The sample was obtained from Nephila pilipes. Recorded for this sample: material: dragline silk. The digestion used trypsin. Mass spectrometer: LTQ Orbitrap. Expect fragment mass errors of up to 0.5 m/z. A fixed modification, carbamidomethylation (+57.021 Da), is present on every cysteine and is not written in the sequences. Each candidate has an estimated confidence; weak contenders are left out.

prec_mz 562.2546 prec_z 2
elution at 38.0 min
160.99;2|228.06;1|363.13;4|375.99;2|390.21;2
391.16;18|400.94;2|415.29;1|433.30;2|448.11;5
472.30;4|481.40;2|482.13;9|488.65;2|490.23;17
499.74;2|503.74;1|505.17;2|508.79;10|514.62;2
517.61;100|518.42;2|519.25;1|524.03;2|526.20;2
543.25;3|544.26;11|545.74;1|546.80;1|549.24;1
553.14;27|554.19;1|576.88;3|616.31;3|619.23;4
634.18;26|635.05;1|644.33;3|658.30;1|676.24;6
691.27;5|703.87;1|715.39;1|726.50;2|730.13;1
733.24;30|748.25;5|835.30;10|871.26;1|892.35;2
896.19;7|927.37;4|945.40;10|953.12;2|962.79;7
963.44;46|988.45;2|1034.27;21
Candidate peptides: {"GLGYGGEGGSGAAA": 0.99}
Formula: C46H70N14O19 | Calculated monoisotopic mass: 1122.4942 Da | Error: +0.4 ppm | Share of listed intensity explained: 58% | Measured neutral mass: 1122.495 Da
Assignments:
ion	m/z
y2	160.99
a4	363.13
y5	375.99
b4	391.16
y6	433.30
b5	448.11
y7-H2O	472.30
y7	490.23
b6	505.17
p-H2O 2+	553.14
b7-H2O	616.31
y8	619.23
b7	634.18
b7 isotope	635.05
y9	676.24
b8	691.27
y10	733.24
b9	748.25
b10	835.30
b11	892.35
y11	896.19
b12-H2O	945.40
b12	963.44
b13	1034.27